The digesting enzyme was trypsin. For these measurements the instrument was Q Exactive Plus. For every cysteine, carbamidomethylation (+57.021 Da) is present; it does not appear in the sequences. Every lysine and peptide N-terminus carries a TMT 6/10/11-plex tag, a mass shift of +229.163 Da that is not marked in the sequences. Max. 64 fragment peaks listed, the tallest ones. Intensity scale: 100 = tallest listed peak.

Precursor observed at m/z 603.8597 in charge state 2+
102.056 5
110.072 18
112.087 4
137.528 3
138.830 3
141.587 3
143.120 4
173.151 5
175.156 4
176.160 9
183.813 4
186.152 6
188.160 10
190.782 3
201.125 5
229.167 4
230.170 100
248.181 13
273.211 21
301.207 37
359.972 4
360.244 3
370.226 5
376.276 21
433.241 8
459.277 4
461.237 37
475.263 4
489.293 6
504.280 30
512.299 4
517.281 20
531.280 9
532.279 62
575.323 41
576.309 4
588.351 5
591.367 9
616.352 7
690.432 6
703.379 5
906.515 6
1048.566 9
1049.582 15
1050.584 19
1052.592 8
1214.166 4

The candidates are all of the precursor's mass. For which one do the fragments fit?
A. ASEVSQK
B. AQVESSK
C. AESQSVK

Answer: A, ASEVSQK.

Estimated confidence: 0.95
Fragment matches:
230.17 intact tag
301.21 b1+
273.21 a1+
376.28 y1+
517.28 b3+
591.37 y3+
616.35 b4+
690.43 y4+
489.29 a3+
906.52 y6+
703.38 b5+
102.06 E immonium
370.23 b2-H2O+
360.24 a2+